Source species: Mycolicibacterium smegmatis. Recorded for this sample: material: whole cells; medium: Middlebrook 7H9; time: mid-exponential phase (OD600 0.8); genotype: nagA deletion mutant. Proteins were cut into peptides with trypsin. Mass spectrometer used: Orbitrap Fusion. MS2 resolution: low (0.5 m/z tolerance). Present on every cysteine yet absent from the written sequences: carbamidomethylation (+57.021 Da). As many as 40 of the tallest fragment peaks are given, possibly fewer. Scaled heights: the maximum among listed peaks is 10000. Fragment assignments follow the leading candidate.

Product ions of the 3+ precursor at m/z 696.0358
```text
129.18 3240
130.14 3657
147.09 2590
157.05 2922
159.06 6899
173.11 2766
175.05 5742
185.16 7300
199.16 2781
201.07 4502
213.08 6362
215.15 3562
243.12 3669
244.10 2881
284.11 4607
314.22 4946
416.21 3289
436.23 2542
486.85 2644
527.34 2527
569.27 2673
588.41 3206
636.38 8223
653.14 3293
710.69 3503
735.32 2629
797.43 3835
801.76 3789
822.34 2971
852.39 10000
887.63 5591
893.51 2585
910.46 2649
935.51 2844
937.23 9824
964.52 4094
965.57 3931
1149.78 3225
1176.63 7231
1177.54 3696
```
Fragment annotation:
  636.38 y5
  1176.63 y11
  175.05 y1
  201.07 a2
  964.52 y9
  797.43 b9
  1177.54 y11 isotope
  822.34 y7
  157.05 y1-H2O
  910.46 b10
  735.32 y6
  893.51 y8
  436.23 y3
  527.34 b6
Suggested sequence: IDGGIAGNVIPDAASVTVNFR, high, 99%
Modified residues: none; Elemental formula: C91H148N26O30; Theoretical neutral mass: 2085.0855 Da; Precursor error: +0.0 ppm; Share of listed intensity explained: 33%; Source protein: Succinyl-diaminopimelate desuccinylase (dapE, A0R2G4); Location: 226-246; Order taken from the database: I1-A6, G7-V9, P11-D12, T17-V18, N19-F20